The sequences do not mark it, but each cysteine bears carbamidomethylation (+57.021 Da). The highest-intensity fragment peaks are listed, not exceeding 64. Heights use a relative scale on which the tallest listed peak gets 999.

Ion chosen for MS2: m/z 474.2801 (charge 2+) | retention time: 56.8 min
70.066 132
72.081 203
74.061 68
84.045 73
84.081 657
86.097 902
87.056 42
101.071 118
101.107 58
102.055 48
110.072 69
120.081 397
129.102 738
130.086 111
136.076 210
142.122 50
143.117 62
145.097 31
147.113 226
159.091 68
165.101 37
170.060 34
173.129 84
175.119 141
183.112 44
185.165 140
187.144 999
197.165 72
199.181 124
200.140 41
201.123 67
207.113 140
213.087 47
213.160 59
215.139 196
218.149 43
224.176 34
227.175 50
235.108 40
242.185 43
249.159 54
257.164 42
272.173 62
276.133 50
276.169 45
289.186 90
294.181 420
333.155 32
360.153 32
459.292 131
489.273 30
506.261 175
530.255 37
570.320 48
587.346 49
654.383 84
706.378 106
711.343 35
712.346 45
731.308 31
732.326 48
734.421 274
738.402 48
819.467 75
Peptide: KLSLPDFK (near certain, 98%)
PTMs: none
Theoretical neutral mass: 946.5488 Da
Mass error: -3.3 ppm
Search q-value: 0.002
Termini: one end was not made by the enzyme
Order taken from the database: S3-L4, P5-D6
Explained peaks:
m/z 70.066: immonium P
m/z 84.081: immonium K-NH3
m/z 86.097: immonium L/I
m/z 101.107: a1
m/z 120.081: immonium F
m/z 129.102: y1-H2O
m/z 130.086: y1-NH3
m/z 147.113: y1
m/z 224.176: b2-H2O
m/z 242.185: b2
m/z 276.169: y2-H2O
m/z 294.181: y2
m/z 360.153: internal PDF
m/z 506.261: y4
m/z 654.383: b6
m/z 706.378: y6
m/z 819.467: y7

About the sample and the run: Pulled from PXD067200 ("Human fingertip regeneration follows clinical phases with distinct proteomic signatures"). Organism(s): Homo sapiens. Conditions of this sample: material: wound fluid; clinical group: fingertip amputation wound; treatment: silicone finger cap. Proteolysis: trypsin. For these measurements the instrument was Q Exactive HF.